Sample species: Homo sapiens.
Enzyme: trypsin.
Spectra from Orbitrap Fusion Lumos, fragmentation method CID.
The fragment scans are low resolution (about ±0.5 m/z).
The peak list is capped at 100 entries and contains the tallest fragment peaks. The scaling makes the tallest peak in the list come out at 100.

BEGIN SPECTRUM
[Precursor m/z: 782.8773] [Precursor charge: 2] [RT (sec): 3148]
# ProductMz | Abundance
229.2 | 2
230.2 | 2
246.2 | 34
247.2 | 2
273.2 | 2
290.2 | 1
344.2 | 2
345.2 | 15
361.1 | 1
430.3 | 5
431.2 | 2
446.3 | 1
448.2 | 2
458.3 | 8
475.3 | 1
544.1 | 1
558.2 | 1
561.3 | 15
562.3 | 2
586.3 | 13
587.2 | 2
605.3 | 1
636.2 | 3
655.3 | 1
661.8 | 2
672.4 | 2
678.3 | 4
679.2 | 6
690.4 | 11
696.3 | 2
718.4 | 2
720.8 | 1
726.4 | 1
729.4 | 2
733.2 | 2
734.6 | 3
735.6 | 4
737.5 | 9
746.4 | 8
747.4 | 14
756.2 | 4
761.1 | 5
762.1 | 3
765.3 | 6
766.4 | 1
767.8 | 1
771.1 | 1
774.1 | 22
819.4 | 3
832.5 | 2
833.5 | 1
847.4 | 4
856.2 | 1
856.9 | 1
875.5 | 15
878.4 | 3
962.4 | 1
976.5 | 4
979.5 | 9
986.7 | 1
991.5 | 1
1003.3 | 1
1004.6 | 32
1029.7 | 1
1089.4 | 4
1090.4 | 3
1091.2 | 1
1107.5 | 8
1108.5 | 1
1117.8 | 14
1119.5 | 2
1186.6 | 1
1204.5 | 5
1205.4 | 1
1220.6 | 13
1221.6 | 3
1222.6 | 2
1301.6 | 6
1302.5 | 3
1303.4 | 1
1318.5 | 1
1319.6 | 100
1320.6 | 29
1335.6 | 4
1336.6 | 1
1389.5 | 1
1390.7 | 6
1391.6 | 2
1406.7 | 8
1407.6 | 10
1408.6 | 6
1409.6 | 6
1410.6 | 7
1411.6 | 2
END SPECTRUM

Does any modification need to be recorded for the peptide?
Yes. To report: a TMT 6/10/11-plex tag on the N-terminus and carbamidomethylation on C4.

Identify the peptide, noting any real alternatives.
(tmt)-DIQC(cam)EELSDAR
ID confidence: 99%

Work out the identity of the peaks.
b9 1319.6, y2 246.2, b6 1004.6, b9 M+1 1320.6, prec-H2O 2+ 774.1, y5 561.3, b1 345.2, b5 875.5, b7 1117.8, y10 1220.6, b3 586.3, y6 690.4, y8 979.5, y9 1107.5, b2 458.3, b4 746.4, b9-H2O 1301.6, b10 1390.7, b8 1204.5, y9-H2O 1089.4, a6 976.5, a5 847.4, y9-H2O M+1 1090.4, y7 819.4, y10 M+1 1221.6, a4 718.4, y5 M+1 562.3, b10 M+1 1391.6, b3 M+1 587.2, y9 M+1 1108.5, b8 M+1 1205.4

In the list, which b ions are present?
b1, b2, b3, b4, b5, b6, b7, b8, b9 and b10.